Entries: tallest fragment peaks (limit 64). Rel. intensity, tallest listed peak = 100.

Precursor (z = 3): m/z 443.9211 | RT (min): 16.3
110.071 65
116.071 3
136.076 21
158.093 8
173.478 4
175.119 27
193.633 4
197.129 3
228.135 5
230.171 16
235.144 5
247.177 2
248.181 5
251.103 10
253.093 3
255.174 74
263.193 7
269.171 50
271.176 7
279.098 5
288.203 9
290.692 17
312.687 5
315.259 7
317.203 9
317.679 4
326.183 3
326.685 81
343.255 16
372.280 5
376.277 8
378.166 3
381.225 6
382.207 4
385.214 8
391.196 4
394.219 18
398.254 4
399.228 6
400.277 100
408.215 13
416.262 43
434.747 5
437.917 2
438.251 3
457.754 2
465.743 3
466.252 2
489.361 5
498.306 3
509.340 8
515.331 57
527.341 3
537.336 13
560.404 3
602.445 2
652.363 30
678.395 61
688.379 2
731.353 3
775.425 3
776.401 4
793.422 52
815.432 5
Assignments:
y1	175.119
y2	288.203
y3	416.262
y4	515.331
y5	678.395
y6	793.422
y7^2	465.743
b1	343.255
b2	400.277
b3	537.336
b3^2	269.171
b4	652.363
b4^2	326.685
b5	815.432
b5^2	408.215
b6^2	457.754
y1-NH3	158.093
y2-NH3	271.176
y3-H2O	398.254
y4-NH3	498.306
y6-NH3	776.401
b4-H2O^2	317.679
a1	315.259
a2	372.280
a3	509.340
prec-H2O^3	437.917
internal VQ	228.135
internal DY-CO	251.103
internal HD	253.093
internal DY	279.098
internal DYV	378.166
internal YVQ	391.196
imm H	110.071
imm Y	136.076
cleaved tag	230.171
prec-H2O^3 M+1	438.251
Leading candidate: (+229.16)-LGHDYVQLR
ID confidence: 99%
Modified residues: a TMT 6/10/11-plex tag on the N-terminus
Theoretical neutral mass: 1328.7404 Da
Precursor mass error: +0.8 ppm
Backbone bonds with an ion: 8 of 8
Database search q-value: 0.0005

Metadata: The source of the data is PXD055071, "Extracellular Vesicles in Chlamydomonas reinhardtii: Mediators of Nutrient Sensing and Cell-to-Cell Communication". Organism of origin: Chlamydomonas reinhardtii. The digestion used trypsin. Acquisition: HCD on Orbitrap Fusion.